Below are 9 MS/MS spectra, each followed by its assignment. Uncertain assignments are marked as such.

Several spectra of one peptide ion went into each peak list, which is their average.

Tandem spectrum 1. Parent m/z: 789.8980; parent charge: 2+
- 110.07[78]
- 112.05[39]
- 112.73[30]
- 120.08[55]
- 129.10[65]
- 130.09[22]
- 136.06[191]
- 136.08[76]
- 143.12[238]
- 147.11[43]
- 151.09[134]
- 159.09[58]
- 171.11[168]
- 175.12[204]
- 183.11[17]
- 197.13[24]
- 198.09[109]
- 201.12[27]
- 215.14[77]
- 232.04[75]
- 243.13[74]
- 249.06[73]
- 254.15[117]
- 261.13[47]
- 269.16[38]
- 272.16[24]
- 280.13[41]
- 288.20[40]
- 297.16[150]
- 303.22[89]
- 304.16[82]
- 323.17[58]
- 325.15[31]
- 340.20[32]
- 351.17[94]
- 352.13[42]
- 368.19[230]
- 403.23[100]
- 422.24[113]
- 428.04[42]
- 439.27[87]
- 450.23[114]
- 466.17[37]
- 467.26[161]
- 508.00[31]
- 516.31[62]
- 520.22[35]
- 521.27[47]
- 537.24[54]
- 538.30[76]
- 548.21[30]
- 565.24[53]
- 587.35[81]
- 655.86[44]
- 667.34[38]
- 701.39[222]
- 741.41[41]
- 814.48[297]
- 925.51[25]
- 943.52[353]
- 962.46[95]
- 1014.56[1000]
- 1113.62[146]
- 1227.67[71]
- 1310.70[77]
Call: AVT(+79.97)NVAELNALVER
P(correct): 99%
PTMs: phosphorylation on T3 | Chemical formula: C64H112N19O25P | Bonds covered: 12 of 13 | Species: Escherichia coli
Ions assigned: a(2) 143.12 | b(2) 171.11 | y(1) 175.12 | internal-EL-CO 215.14 | internal-EL 243.13 | b(3)-H3PO4 254.15 | y(2) 304.16 | b(3) 352.13 | b(4)-H3PO4 368.19 | y(3) 403.23 | b(4) 466.17 | b(5)-H3PO4 467.26 | y(4) 516.31 | a(5) 537.24 | b(6)-H3PO4 538.30 | b(5)-NH3 548.21 | b(5) 565.24 | y(5) 587.35 | y(12)-H3PO4^2+ 655.86 | b(7)-H3PO4 667.34 | y(6) 701.39 | y(7) 814.48 | y(8)-H2O 925.51 | y(8) 943.52 | y(9) 1014.56 | y(10) 1113.62 | y(11) 1227.67 | y(12)-H3PO4 1310.70

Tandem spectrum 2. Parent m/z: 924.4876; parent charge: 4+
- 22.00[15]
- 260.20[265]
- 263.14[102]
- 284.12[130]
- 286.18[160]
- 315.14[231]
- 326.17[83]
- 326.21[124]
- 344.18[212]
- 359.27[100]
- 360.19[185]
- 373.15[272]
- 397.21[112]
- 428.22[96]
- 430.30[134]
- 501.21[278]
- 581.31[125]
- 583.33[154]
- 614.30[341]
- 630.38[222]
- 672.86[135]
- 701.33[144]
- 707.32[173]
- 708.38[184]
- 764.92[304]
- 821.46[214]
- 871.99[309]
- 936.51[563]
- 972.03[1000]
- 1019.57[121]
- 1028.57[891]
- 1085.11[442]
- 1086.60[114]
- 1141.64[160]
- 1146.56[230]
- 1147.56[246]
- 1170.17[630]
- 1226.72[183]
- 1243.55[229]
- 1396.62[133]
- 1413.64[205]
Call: DAWQLSNQNGEIGLLLAETLIALNRSEDAEAVLK
P(correct): 99%
PTMs: none | Chemical formula: C161H264N44O55 | Bonds covered: 19 of 33 | Species: Escherichia coli
Ions assigned: y(2) 260.20 | internal-WQ 315.14 | internal-ETL-H2O 326.17 | internal-ETL 344.18 | y(3) 359.27 | b(3) 373.15 | y(4) 430.30 | b(4) 501.21 | b(5) 614.30 | y(6) 630.38 | y(12)^2+ 672.86 | b(6) 701.33 | y(13)^2+ 708.38 | y(14)^2+ 764.92 | y(15)^2+ 821.46 | y(16)^2+ 871.99 | y(17)^2+ 936.51 | y(18)^2+ 972.03 | y(19)-H2O^2+ 1019.57 | y(19)^2+ 1028.57 | y(20)^2+ 1085.11 | y(21)^2+ 1141.64 | y(22)^2+ 1170.17 | b(13)-NH3 1396.62 | b(13) 1413.64

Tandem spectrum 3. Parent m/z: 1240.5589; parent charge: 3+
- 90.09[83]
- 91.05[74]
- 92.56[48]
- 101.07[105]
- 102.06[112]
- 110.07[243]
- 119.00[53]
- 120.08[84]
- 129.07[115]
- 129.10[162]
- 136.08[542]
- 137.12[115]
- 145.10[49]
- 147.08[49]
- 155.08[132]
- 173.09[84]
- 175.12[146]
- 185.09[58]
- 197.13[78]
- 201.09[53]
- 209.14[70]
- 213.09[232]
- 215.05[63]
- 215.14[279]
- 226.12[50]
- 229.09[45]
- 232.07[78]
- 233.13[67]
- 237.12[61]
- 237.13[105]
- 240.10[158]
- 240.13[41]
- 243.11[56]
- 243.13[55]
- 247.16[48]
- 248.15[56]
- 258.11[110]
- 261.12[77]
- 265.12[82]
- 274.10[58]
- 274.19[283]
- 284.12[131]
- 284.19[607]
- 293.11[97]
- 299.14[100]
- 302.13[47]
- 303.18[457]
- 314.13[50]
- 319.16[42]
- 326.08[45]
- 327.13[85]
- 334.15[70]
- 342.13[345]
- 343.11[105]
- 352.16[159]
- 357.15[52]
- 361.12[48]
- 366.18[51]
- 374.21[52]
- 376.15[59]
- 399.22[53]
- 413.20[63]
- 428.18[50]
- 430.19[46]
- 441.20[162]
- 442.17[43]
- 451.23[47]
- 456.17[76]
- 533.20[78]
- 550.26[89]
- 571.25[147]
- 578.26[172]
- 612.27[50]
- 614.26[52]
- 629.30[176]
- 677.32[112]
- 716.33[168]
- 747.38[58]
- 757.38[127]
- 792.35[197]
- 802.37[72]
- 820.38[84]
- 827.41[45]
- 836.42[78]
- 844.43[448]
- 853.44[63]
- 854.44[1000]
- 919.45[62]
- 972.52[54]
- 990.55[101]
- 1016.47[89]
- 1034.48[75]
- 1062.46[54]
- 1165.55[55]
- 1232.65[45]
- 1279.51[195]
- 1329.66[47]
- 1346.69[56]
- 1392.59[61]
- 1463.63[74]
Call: ATEQCVAETGDVYDALADKYLAIGC(+57.02)SC(+57.02)VSPNDQR
P(correct): 90%
PTMs: carbamidomethylation on C25 and carbamidomethylation on C27 | Chemical formula: C154H243N43O58S3 | Bonds covered: 12 of 33 | Species: Escherichia coli
Ions assigned: Imm-Q 101.07 | Imm-E 102.06 | Imm-Y 136.08 | a(2) 145.10 | b(2)-H2O 155.08 | b(2) 173.09 | y(1) 175.12 | internal-TGD 274.10 | b(3)-H2O 284.12 | internal-SPN 299.14 | b(3) 302.13 | y(2) 303.18 | internal-PND 327.13 | internal-EQC-H2O 343.11 | internal-EQC 361.12 | b(4) 430.19 | b(5) 533.20 | y(5)-NH3 612.27 | b(6)-H2O 614.26 | y(5) 629.30 | y(6) 716.33 | y(9) 1062.46 | y(11) 1279.51 | y(12) 1392.59 | y(13) 1463.63

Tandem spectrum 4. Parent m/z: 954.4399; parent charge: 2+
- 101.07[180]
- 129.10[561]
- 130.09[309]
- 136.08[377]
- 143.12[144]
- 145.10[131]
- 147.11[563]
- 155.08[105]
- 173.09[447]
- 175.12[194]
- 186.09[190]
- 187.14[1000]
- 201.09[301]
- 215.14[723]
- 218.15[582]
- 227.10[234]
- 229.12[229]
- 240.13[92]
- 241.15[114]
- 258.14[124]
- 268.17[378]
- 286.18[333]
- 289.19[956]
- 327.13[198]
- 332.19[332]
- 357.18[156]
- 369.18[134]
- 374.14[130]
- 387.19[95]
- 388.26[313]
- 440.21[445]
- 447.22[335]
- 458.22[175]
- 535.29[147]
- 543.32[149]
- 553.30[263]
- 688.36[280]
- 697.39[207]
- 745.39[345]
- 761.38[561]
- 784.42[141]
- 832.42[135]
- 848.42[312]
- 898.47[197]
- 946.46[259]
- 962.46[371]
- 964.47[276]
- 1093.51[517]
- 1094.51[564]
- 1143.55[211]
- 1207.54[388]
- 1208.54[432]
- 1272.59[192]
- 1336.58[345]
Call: ATIDGLEN(+0.98)MNSPEM(+15.99)VAAK
P(correct): 98%
PTMs: deamidation on N8 and oxidation on M14 | Chemical formula: C78H130N20O31S2 | Bonds covered: 13 of 17 | Species: Escherichia coli
Ions assigned: y(1)-H2O 129.10 | y(1)-NH3 130.09 | a(2) 145.10 | y(1) 147.11 | b(2)-H2O 155.08 | b(2) 173.09 | internal-TI-CO 187.14 | internal-TI 215.14 | y(2) 218.15 | internal-PE 227.10 | internal-ID 229.12 | b(3)-H2O 268.17 | b(3) 286.18 | y(3) 289.19 | internal-PEM(+15.99) 374.14 | internal-TIDG 387.19 | y(4) 388.26 | b(5)-H2O 440.21 | b(5) 458.22 | y(5) 535.29 | b(6)-H2O 553.30 | y(7)-CH4SO 697.39 | y(7) 761.38 | y(8)-CH4SO 784.42 | y(8) 848.42 | y(9)-CH4SO 898.47 | y(9) 962.46 | y(10) 1093.51 | y(10) iso1 1094.51 | y(11) 1208.54

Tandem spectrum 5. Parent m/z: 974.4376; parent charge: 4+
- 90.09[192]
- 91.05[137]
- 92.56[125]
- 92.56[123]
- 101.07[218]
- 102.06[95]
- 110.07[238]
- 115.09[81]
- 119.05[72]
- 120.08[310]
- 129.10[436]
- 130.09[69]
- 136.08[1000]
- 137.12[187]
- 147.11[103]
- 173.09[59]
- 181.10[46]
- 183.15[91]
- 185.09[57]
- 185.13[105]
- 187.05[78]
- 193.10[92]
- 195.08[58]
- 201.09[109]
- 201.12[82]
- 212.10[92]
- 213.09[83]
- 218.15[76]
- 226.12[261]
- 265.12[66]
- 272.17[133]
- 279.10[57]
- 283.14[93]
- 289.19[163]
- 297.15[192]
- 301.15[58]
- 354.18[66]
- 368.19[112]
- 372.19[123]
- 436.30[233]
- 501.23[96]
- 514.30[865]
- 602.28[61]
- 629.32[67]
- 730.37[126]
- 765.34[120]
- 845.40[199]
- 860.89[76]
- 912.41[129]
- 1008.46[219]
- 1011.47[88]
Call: DGKAETYFVALDDTGHVIN(+0.98)SGYQTCAEYDTDPQAAK
P(correct): 90%
PTMs: deamidation on N19 | Chemical formula: C168H248N42O63S | Bonds covered: 16 of 35 | Species: Escherichia coli
Ions assigned: Imm-Q 101.07 | Imm-E 102.06 | Imm-H 110.07 | Imm-F 120.08 | y(1)-H2O 129.10 | y(1)-NH3 130.09 | Imm-Y 136.08 | y(1) 147.11 | internal-AE-CO 173.09 | internal-DP-CO 185.09 | internal-AL 185.13 | internal-AE 201.09 | y(2)-NH3 201.12 | internal-DP 213.09 | y(2) 218.15 | internal-PQ 226.12 | internal-TY 265.12 | internal-YD 279.10 | b(3)-H2O 283.14 | y(3) 289.19 | internal-PQA 297.15 | b(3) 301.15 | b(4)-H2O 354.18 | internal-PQAA 368.19 | b(4) 372.19 | b(5) 501.23 | y(5) 514.30 | b(6) 602.28 | y(6) 629.32 | y(7) 730.37 | b(7) 765.34 | y(8) 845.40 | b(16)^2+ 860.89 | b(8) 912.41 | y(9) 1008.46 | b(9) 1011.47

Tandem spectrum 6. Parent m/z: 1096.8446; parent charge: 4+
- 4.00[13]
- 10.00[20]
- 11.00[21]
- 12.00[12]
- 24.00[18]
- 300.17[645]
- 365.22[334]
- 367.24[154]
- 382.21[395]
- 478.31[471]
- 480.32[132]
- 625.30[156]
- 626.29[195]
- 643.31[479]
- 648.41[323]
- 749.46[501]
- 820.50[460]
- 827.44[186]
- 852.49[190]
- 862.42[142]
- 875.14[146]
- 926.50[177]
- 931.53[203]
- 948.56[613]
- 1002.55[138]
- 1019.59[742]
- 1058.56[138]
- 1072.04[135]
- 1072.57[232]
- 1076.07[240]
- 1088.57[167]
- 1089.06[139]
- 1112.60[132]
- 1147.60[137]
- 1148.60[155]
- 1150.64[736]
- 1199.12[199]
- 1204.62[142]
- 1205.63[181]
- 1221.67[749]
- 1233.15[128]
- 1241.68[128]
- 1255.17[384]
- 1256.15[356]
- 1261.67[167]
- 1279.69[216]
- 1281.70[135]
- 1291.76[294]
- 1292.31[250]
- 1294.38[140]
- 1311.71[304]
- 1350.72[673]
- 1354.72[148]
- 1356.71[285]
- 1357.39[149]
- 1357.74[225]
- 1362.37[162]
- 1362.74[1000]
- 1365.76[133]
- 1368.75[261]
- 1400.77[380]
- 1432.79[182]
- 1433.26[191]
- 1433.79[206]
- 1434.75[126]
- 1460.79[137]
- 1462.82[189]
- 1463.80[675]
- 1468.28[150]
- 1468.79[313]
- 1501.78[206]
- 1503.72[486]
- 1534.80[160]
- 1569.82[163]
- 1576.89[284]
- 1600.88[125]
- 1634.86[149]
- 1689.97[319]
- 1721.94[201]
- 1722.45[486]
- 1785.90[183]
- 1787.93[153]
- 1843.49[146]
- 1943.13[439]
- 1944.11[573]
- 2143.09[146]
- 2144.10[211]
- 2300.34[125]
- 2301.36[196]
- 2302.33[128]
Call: AVKN(+0.98)VSVNEPFFQGHFPGKPIFPGVLILEAMAQATGILAFK
P(correct): 75%
Other candidates: AVKNVSVN(+0.98)EPFFQGHFPGKPIFPGVLILEAMAQATGILAFK - 25%
The fragments leave the site open.
Species: Escherichia coli
Ions assigned, taking the likeliest candidate: y(3) 365.22 | internal-PGVL 367.24 | y(4) 478.31 | internal-PGVLI 480.32 | y(6) 648.41 | y(7) 749.46 | y(8) 820.50 | y(9)-NH3 931.53 | y(9) 948.56 | y(10) 1019.59 | y(11) 1150.64 | y(12) 1221.67 | b(23)-NH3^2+ 1261.67 | y(25)^2+ 1291.76 | y(13) 1350.72 | y(38)^3+ 1362.74 | y(14) 1463.80 | y(15) 1576.89 | y(16) 1689.97 | y(32)^2+ 1721.94 | y(32)^2+ iso1 1722.45 | b(16)-NH3 1785.90 | y(34)^2+ 1843.49 | y(19) 1943.13 | y(19) iso1 1944.11 | y(22) 2300.34 | y(22) iso1 2301.36 | y(22) iso2 2302.33

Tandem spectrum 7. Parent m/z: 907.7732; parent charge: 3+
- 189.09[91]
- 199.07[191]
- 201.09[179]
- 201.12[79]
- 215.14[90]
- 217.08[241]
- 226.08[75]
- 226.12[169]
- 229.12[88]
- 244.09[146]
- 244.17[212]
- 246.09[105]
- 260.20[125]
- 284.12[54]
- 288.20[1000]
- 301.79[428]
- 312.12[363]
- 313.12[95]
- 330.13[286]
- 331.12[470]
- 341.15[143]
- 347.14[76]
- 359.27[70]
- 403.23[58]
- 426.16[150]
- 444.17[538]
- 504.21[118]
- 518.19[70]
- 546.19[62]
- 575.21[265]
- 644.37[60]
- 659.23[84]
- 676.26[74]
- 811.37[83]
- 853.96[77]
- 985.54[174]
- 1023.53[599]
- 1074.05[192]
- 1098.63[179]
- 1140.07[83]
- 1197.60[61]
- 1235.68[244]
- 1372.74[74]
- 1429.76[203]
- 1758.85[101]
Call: (+42.01)-ASENMTPQDYIGHHLNNLQLDLR
P(correct): 99%
PTMs: acetylation on the N-terminus | Chemical formula: C116H181N35O39S | Bonds covered: 13 of 22 | Species: Escherichia coli
Ions assigned: internal-SE-CO 189.09 | internal-SE-H2O 199.07 | b(2) 201.09 | internal-LD-CO 201.12 | internal-SE 217.08 | internal-EN-H2O 226.08 | internal-PQ 226.12 | internal-LD 229.12 | internal-EN 244.09 | internal-NM 246.09 | y(2) 288.20 | b(3)-H2O 312.12 | internal-SEN-H2O 313.12 | b(3) 330.13 | internal-SEN 331.12 | internal-PQD 341.15 | internal-NMT 347.14 | y(3) 403.23 | b(4)-H2O 426.16 | b(4) 444.17 | internal-PQDY 504.21 | b(5) 575.21 | y(5) 644.37 | b(6)-NH3 659.23 | b(6) 676.26 | y(8) 985.54 | y(17)^2+ 1023.53 | y(18)^2+ 1074.05 | y(9) 1098.63 | y(10) 1235.68 | y(11) 1372.74 | y(12) 1429.76

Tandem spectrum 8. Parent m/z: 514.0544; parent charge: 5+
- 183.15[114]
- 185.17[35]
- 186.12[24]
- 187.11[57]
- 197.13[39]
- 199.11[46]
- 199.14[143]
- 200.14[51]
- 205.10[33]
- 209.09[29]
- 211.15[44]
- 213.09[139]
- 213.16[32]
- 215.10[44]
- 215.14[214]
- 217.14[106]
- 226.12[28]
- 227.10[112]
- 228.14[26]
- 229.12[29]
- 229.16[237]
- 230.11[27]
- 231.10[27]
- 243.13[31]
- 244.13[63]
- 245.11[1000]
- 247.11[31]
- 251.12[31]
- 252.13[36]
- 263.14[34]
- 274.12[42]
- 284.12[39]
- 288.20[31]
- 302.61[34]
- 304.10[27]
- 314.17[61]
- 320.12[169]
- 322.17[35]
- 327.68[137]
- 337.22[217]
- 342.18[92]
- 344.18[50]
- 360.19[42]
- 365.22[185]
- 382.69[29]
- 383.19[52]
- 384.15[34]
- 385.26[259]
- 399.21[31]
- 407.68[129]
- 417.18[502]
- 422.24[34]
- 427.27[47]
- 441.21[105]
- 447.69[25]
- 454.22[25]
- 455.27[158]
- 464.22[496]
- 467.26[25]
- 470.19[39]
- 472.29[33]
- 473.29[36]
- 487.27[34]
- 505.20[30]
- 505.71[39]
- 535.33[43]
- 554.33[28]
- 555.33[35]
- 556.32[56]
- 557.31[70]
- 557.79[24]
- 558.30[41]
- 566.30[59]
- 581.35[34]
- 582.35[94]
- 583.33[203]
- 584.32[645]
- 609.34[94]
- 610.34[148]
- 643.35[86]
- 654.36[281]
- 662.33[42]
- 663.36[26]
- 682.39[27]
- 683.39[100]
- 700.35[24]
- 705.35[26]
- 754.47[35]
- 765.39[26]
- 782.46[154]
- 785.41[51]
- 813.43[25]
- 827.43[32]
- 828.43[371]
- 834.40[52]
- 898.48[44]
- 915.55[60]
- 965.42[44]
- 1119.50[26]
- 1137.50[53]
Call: ATPHINAEMGDFADVVLMPGDPLR
P(correct): 90%
PTMs: none | Chemical formula: C112H176N30O35S2 | Bonds covered: 9 of 23 | Species: Escherichia coli
Ions assigned: b(3)-H2O 252.13 | y(2) 288.20 | y(6)^2+ 327.68 | b(7)-H2O^2+ 344.18 | y(3) 385.26 | y(5) 557.31 | y(5) iso1 558.30 | y(6) 654.36 | b(7) 705.35 | y(7) 785.41 | b(8) 834.40 | y(8) 898.48 | b(11)-H2O 1119.50 | b(11) 1137.50

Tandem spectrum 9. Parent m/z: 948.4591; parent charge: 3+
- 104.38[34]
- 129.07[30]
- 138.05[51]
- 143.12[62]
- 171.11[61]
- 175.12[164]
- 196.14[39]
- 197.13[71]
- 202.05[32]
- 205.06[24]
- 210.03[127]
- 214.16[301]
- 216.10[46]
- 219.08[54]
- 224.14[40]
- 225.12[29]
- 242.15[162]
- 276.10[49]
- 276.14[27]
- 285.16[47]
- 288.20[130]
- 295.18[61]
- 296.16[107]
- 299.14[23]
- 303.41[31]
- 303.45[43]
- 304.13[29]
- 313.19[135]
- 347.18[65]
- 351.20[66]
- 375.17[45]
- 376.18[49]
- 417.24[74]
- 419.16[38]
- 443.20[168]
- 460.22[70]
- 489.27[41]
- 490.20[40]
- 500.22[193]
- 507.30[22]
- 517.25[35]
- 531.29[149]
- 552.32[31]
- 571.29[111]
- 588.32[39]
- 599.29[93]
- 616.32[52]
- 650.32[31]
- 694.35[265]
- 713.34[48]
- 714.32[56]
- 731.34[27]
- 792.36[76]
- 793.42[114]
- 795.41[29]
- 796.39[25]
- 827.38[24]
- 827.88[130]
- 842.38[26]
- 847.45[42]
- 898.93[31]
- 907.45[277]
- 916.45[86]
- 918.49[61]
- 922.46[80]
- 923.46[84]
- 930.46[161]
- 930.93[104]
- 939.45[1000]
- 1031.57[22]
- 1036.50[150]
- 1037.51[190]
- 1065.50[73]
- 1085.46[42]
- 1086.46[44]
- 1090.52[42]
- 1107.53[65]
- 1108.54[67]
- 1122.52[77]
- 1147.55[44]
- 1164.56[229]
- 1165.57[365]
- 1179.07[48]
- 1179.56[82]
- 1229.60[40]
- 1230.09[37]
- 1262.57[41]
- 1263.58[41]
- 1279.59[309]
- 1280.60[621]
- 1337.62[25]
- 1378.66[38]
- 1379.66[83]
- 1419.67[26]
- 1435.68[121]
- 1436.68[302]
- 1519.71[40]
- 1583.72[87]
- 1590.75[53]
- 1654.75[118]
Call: AVNTTLNGGEQWM(+15.99)HEGAIATGTVINDK
P(correct): 90%
PTMs: oxidation on M13 | Chemical formula: C120H191N35O43S | Bonds covered: 11 of 26 | Species: Escherichia coli
Ions assigned: a(2) 143.12 | b(2) 171.11 | b(3) 285.16 | y(3) 376.18 | y(4) 489.27 | y(8) 847.45 | y(9) 918.49 | b(10)-H2O 939.45 | y(10) 1031.57 | y(20)^2+ 1065.50 | y(21)-CH4SO^2+ 1090.52 | y(21)^2+ 1122.52 | y(22)^2+ 1179.07 | y(22)^2+ iso1 1179.56 | y(23)^2+ 1229.60 | y(23)^2+ iso1 1230.09

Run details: Species: Escherichia coli. The fragmentation method was HCD.